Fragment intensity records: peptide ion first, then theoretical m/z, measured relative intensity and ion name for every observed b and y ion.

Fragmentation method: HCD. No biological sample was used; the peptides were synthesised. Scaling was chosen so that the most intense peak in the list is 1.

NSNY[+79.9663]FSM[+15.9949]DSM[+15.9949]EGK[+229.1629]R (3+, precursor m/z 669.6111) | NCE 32
```
175.119 0.180 y1
202.082 0.340 b2
316.125 0.090 b3
476.758 0.490 y6++
534.271 0.300 y7++
559.155 0.180 b4
607.789 0.200 y8++
651.305 1.000 y9++
724.839 0.760 y10++
846.354 0.310 y11++
903.375 0.110 y12++
```

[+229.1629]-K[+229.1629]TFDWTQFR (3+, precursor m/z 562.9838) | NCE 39
```
175.119 0.270 y1
294.218 0.090 b1++
322.187 0.050 y2
344.742 0.100 b2++
418.276 0.050 b3++
450.246 0.060 y3
475.789 1.000 b4++
551.294 0.080 y4
568.829 0.180 b5++
587.428 0.020 b1
619.353 0.170 b6++
683.382 0.150 b7++
737.373 0.460 y5
756.916 0.090 b8++
852.400 0.070 y6
950.571 0.030 b4
999.468 0.040 y7
1100.516 0.070 y8
```

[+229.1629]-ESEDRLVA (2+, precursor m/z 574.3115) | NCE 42
```
189.123 0.120 y2
359.213 0.370 b1
423.711 1.000 b5++
446.245 0.260 b2
458.309 0.610 y4
480.253 0.120 b6++
529.788 0.100 b7++
573.336 0.330 y5
575.287 0.580 b3
690.314 0.690 b4
702.378 0.030 y6
789.410 0.360 y7
```

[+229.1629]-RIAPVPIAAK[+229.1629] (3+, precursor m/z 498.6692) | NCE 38
```
193.639 0.050 b1++
250.181 0.020 b2++
285.700 0.170 b3++
334.226 0.410 b4++
364.747 0.100 y5++
376.276 0.240 y1
383.760 0.350 b5++
386.271 0.050 b1
432.287 0.550 b6++
447.313 0.410 y2
488.829 0.180 b7++
498.326 0.040 y8++
518.350 1.000 y3
524.347 0.080 b8++
559.866 0.020 b9++
570.393 0.080 b3
631.434 0.270 y4
667.445 0.050 b4
728.487 0.340 y5
766.514 0.270 b5
827.555 0.010 y6
976.651 0.010 b7
```

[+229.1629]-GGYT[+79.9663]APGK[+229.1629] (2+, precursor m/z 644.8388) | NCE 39
```
287.192 0.110 b1
344.213 0.220 b2
376.276 0.240 y1
433.297 0.090 y2
507.276 0.260 b3
530.350 1.000 y3
601.387 0.560 y4
759.328 0.030 b5
```

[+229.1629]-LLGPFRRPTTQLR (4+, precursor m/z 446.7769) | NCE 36
```
175.119 0.450 y1
288.203 0.150 y2
343.254 1.000 b1
357.233 0.090 b7+++
358.208 0.030 y6++
416.262 0.210 y3
423.266 0.020 b9+++
424.583 0.030 y10+++
443.590 0.050 y11+++
456.338 0.330 b2
456.949 0.050 b10+++
481.284 0.140 y12+++
499.635 0.210 b11+++
513.360 0.850 b3
517.309 0.240 y4
535.345 0.020 b7++
537.330 0.110 b12+++
618.357 0.100 y5
636.370 0.030 y10++
664.881 0.050 y11++
684.919 0.030 b10++
715.410 0.310 y6
721.423 0.050 y12++
748.949 0.030 b11++
757.481 0.020 b5
871.511 0.010 y7
```

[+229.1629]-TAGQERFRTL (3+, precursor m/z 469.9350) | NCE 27
```
132.102 0.250 y1
233.150 0.500 y2
346.714 1.000 y5++
402.255 1.000 b2
411.235 0.250 y6++
436.743 0.500 b6++
459.276 1.000 b3
536.319 1.000 y4
539.294 0.500 y9++
587.335 0.750 b4
716.378 0.500 b5
```

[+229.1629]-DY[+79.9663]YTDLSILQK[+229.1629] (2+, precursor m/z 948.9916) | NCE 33
```
345.197 0.420 b1
376.276 0.930 y1
504.334 0.660 y2
588.227 0.250 b2
617.418 0.630 y3
730.502 0.200 y4
751.290 0.200 b3
817.534 0.390 y5
852.338 0.080 b4
930.619 0.630 y6
967.365 1.000 b5
1045.646 0.140 y7
1080.449 0.220 b6
1146.693 0.140 y8
1167.481 0.080 b7
1280.565 0.100 b8
1309.756 0.060 y9
1393.649 0.170 b9
1521.708 0.070 b10
1552.786 0.060 y10
```

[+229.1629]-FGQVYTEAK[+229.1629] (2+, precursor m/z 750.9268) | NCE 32
```
376.276 0.520 y1
377.239 0.510 b1
434.260 0.310 b2
447.313 0.720 y2
562.319 1.000 b3
576.355 0.320 y3
661.387 0.710 b4
677.403 0.540 y4
824.450 0.450 b5
840.466 0.890 y5
925.498 0.220 b6
939.535 0.450 y6
1054.541 0.550 b7
1067.593 0.140 y7
1124.615 0.630 y8
1125.578 0.470 b8
```

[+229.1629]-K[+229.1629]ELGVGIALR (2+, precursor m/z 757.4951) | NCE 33
```
175.119 1.000 y1
288.203 0.120 y2
359.240 0.090 y3
472.324 0.040 y4
493.326 0.100 b5++
521.837 0.310 b6++
529.346 0.080 y5
578.379 0.290 b7++
587.428 0.150 b1
613.897 0.470 b8++
670.439 0.200 b9++
685.436 0.080 y7
716.471 0.210 b2
798.520 0.280 y8
829.555 0.080 b3
886.576 0.080 b4
927.562 0.150 y9
985.645 0.060 b5
1042.666 0.110 b6
1155.750 0.090 b7
1226.787 0.110 b8
1339.871 0.190 b9
```

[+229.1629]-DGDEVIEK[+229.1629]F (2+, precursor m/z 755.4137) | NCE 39
```
166.086 0.080 y1
345.197 0.560 b1
402.219 0.090 b2
517.246 1.000 b3
523.344 0.380 y2
646.288 0.820 b4
652.387 0.250 y3
672.874 0.070 b8++
745.357 0.550 b5
765.471 0.140 y4
858.441 0.210 b6
864.539 0.050 y5
987.483 0.160 b7
993.582 0.080 y6
1165.630 0.060 y8
```

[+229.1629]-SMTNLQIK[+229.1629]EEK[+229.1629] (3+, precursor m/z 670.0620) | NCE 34
```
317.202 0.500 b1
376.276 1.000 y1
505.318 0.500 y2
634.361 0.500 y3
663.333 1.000 b4
687.913 0.500 b8++
```